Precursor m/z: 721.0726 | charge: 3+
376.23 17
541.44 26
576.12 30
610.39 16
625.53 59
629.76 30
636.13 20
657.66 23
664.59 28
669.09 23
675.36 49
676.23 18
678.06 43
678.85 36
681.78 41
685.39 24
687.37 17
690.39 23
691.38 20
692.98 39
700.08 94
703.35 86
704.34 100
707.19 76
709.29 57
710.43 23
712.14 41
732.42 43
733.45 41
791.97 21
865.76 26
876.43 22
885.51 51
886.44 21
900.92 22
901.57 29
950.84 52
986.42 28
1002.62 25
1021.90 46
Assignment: [TMT6plex]-AQFVPLPVSVSVEFAVAAT
Certainty: tentative, 60%
Lower-ranked matches: other (tentative, 40%)
Fragment assignments: b4 at 675.36; b6 at 885.51; b11 2+ at 678.06; b13 2+ at 791.97; b14 2+ at 865.76; b15 2+ at 900.92; b16 2+ at 950.84; b17 2+ at 986.42; b18 2+ at 1021.90; y7-H2O at 690.39; b10-H2O 2+ at 625.53; b11-H2O 2+ at 669.09; b3 or b9-H2O 2+ at 576.12; b4 isotope at 676.23; b6 isotope at 886.44

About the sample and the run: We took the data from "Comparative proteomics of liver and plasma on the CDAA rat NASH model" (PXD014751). Origin (species): Rattus norvegicus. Sample details: strain: Han Wistar (RjHan:WI); time: 12 weeks on diet; diet: CDAA and CSAA animals mixed in one TMT plex. Proteins were digested with trypsin. Fragment spectra were generated by CID and measured on Orbitrap Fusion Lumos. Fragments were measured at unit resolution, so match them within 0.5 m/z.